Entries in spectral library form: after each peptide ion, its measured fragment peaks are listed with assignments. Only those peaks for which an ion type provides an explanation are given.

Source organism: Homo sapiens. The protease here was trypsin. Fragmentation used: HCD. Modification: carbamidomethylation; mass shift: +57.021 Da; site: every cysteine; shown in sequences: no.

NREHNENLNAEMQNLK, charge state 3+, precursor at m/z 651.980
147.113=21 [y1];
200.141=8 [int(NL-CO)];
228.136=8 [int(NL)];
243.109=8 [int(QN)];
254.125=9 [b2-NH3];
260.197=8 [y2];
269.130=18 [b4++];
326.152=60 [b5++];
374.151=8 [int(MQN)];
374.241=27 [y3];
390.673=61 [b6++];
400.196=27 [b3];
439.184=46 [b7-NH3++];
447.694=100 [b7++];
502.301=8 [y4];
504.238=17 [b8++];
509.258=9 [a4];
537.254=76 [b4];
552.745=9 [b9-NH3++];
561.261=22 [b9++];
633.346=35 [y5];
752.342=10 [a6];
762.384=29 [y6];
780.343=27 [b6];
833.425=24 [y7];
866.383=10 [a7];
877.359=8 [b7-NH3];
894.382=39 [b7];
930.448=11 [y8-NH3];
947.461=35 [y8];
1060.548=8 [y9]
Probability correct: 99%

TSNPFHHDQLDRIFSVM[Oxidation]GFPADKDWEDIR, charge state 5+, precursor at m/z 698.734
110.072=5 [H immonium];
120.081=32 [F immonium];
161.092=20 [a2];
175.119=7 [y1];
189.087=16 [b2];
284.125=7 [int(PAD)];
288.203=100 [y2];
403.230=4 [y3];
412.220=4 [int(PADK)];
481.239=6 [y7++];
532.273=6 [y4];
622.799=36 [y10++];
681.322=7 [b17+++];
695.330=4 [precursor-NH3^5];
700.345=7 [y5-H2O];
718.353=16 [y5];
724.839=6 [b12++];
833.380=17 [y6];
846.408=4 [b14-NH3++];
854.922=4 [b14++];
889.429=7 [b15-H2O++];
898.435=5 [b15++];
898.932=8 [b15++ iso1];
936.117=4 [y23+++];
936.446=8 [y23+++ iso1];
947.957=4 [b16++];
948.466=5 [b16++ iso1];
961.476=5 [y7];
1049.995=8 [b18++];
1076.501=6 [y8];
1147.540=4 [y9];
1244.592=14 [y10]
Probability correct: 99%

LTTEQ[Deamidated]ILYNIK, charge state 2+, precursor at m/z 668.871
129.103=19 [y1-H2O];
130.087=16 [y1-NH3];
136.076=11 [Y immonium];
147.113=24 [y1];
185.093=27 [int(TT-H2O)];
187.145=55 [a2];
197.129=26 [b2-H2O];
203.103=24 [int(TT)];
213.088=19 [int(TE-H2O)];
215.140=51 [b2];
231.098=37 [int(TE)];
260.197=21 [y2];
278.114=14 [int(YN)];
298.177=32 [b3-H2O];
342.131=24 [int(TEQ[Deamidated]-H2O)];
357.214=11 [y3-NH3];
360.138=18 [int(TEQ[Deamidated])];
374.240=45 [y3];
391.199=15 [int(LYN)];
427.222=10 [b4-H2O];
445.230=12 [b4];
537.304=100 [y4];
552.806=10 [y9-H2O++];
556.262=13 [b5-H2O];
574.272=9 [b5];
650.388=96 [y5];
763.471=66 [y6];
892.516=65 [y7];
1021.561=28 [y8];
1122.606=57 [y9]
Probability correct: 99%

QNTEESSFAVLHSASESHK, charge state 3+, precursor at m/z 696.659
147.113=37 [y1];
203.102=12 [int(TE-CO)];
225.098=27 [b2-H2O];
226.081=37 [b2-NH3];
231.097=13 [int(TE)];
243.108=31 [b2];
284.170=13 [y2];
327.128=60 [b3-NH3];
371.202=29 [y3];
441.706=38 [y8++];
498.248=21 [y9++];
583.296=13 [y11++];
587.282=22 [y5];
656.836=29 [y12++];
658.315=24 [y6];
690.655=72 [precursor-H2O+++];
700.347=27 [y13++];
727.331=11 [y7-H2O];
735.358=23 [y14-NH3++];
743.866=73 [y14++];
744.367=85 [y14++ iso1];
745.346=85 [y7];
799.386=23 [y15-H2O++];
808.393=60 [y15++];
864.409=72 [y8-H2O];
872.908=41 [y16++];
882.405=100 [y8];
914.432=13 [y17-H2O++];
923.442=23 [y17++];
976.409=32 [b9-H2O];
977.369=16 [b9-NH3];
995.484=63 [y9];
1075.455=25 [b10-H2O];
1094.540=24 [y10];
1165.581=24 [y11];
1188.562=11 [b11-H2O]
Probability correct: 99%